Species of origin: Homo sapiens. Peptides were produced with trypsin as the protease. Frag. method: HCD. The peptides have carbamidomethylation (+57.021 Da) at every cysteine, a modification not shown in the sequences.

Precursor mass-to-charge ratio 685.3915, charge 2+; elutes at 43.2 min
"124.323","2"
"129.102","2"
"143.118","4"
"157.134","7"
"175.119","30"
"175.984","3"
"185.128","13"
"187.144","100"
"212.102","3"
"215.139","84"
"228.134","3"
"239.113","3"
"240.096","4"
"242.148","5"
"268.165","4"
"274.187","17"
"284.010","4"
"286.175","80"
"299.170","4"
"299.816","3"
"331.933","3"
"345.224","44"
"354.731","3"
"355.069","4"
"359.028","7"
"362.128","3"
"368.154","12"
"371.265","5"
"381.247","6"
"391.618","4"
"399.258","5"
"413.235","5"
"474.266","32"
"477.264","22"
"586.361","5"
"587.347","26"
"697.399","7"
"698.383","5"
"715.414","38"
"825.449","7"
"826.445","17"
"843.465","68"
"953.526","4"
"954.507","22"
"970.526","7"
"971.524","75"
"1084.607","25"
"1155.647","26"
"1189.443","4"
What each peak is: 175.119 is y1 +R | 274.187 is y2 +V | 345.224 is y3 +A | 474.266 is y4 +Q[+0.9840] | 587.347 is y5 +L | 715.414 is y6 +Q | 843.465 is y7 +Q | 971.524 is y8 +Q | 1084.607 is y9 +L | 1155.647 is y10 +A | 215.139 is b2 +TL | 286.175 is b3 +A | 399.258 is b4 +L | 698.383 is y6-NH3 | 826.445 is y7-NH3 | 954.507 is y8-NH3 | 268.165 is b3-H2O | 381.247 is b4-H2O | 187.144 is a2 | 371.265 is a4 | 157.134 is int LA-CO | 185.128 is int LA | 242.148 is int LQ | 413.235 is int LQ[+0.9840]AV
Sequence: TLALQQQLQ[+0.9840]AVR (0.99)
Modifications: deamidation on Q9 | Formula: C59H104N18O19 | Theoretical neutral mass: 1368.7725 Da | Precursor error: -3.0 ppm | Source protein: SWI/SNF-related matrix-associated actin-dependent regulator of chromatin subfamily E member 1-related (HMG20B, Q9P0W2) | Protein positions: 245-256 | Species: Homo sapiens